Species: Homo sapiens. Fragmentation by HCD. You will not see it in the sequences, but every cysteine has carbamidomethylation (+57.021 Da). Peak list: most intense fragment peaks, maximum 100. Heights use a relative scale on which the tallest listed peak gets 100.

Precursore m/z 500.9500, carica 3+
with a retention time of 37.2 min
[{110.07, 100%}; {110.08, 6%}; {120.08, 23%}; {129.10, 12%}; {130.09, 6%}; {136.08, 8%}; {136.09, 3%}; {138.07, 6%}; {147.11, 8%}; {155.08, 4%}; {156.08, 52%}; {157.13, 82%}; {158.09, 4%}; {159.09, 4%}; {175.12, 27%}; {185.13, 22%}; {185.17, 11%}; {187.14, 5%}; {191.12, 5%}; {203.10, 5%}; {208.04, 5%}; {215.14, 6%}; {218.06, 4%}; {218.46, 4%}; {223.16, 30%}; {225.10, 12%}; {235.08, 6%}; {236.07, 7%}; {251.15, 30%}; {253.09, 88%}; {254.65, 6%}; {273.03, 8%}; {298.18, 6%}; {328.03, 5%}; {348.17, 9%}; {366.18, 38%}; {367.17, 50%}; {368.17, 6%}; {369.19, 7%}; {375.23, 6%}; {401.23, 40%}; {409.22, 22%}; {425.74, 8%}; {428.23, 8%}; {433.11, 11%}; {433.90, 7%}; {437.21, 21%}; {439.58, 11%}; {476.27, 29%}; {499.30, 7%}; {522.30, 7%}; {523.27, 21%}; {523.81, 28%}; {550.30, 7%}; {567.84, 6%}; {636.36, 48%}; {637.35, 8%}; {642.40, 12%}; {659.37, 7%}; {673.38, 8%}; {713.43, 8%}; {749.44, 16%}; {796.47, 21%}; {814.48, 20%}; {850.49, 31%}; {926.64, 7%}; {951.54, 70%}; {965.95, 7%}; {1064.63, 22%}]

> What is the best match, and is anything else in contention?
ALDHITTLLRPGGH, secure, 99%

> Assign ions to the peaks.
| m/z | ion |
|---|---|
| 110.07 | Imm-H |
| 138.07 | y1-H2O+ |
| 155.08 | internal-PG |
| 156.08 | y1+ |
| 157.13 | a2+ |
| 185.13 | b2+ |
| 187.14 | internal-IT-CO |
| 203.10 | internal-TT |
| 215.14 | internal-IT |
| 223.16 | internal-HI-CO |
| 225.10 | internal-DH-CO |
| 251.15 | internal-HI |
| 253.09 | internal-DH |
| 366.18 | internal-LDH |
| 367.17 | y4+ |
| 375.23 | y7++ |
| 401.23 | y11+++ |
| 409.22 | a4+ |
| 425.74 | y8++ |
| 437.21 | b4+ |
| 439.58 | y12+++ |
| 476.27 | y9++ |
| 522.30 | a5+ |
| 523.27 | y5+ |
| 523.81 | y10-H2O++ |
| 550.30 | b5+ |
| 567.84 | b10++ |
| 636.36 | y6+ |
| 673.38 | b13++ |
| 749.44 | y7+ |
| 850.49 | y8+ |
| 951.54 | y9+ |
| 1064.63 | y10+ |